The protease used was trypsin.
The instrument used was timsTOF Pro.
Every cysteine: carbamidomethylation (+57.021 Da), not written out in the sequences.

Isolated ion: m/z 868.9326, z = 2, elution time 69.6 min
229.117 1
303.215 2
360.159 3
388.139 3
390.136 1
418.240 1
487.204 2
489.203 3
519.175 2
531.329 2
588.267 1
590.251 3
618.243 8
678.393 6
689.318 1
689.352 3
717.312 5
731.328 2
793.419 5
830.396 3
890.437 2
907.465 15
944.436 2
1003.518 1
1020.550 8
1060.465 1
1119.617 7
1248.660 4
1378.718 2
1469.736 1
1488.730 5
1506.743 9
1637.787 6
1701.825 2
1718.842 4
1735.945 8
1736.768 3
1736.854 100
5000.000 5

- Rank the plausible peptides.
  * VMEEEVLNDFLDKR, probability 0.99

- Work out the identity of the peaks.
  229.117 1 internal-EV
303.215 2 y2
360.159 3 b3
388.139 3 unknown
390.136 1 internal-MEE
418.240 1 y3
487.204 2 internal-EEEV
489.203 3 b4
519.175 2 internal-MEEE
531.329 2 y4
588.267 1 unknown
590.251 3 a5
618.243 8 b5
678.393 6 y5
689.318 1 a6
689.352 3 y11++
717.312 5 b6
731.328 2 unknown
793.419 5 y6
830.396 3 b7
890.437 2 y7-NH3
907.465 15 y7
944.436 2 b8
1003.518 1 y8-NH3
1020.550 8 y8
1060.465 1 unknown
1119.617 7 y9
1248.660 4 y10
1378.718 2 unknown
1469.736 1 unknown
1488.730 5 y12-H2O
1506.743 9 y12
1637.787 6 y13
1701.825 2 unknown
1718.842 4 unknown
1735.945 8 unknown
1736.768 3 unknown
1736.854 100 p
5000.000 5 unknown

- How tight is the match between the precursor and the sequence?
  Referenced to the computed m/z of 868.9298, the error is +3.2 ppm.

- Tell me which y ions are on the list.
  y2, y3, y4, y5, y6, y7, y8, y9, y10, y11, y12 and y13.

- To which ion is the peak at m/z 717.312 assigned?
  m/z 717.312 corresponds to b6, i.e. the first 6 residues (VMEEEV), charge 1+.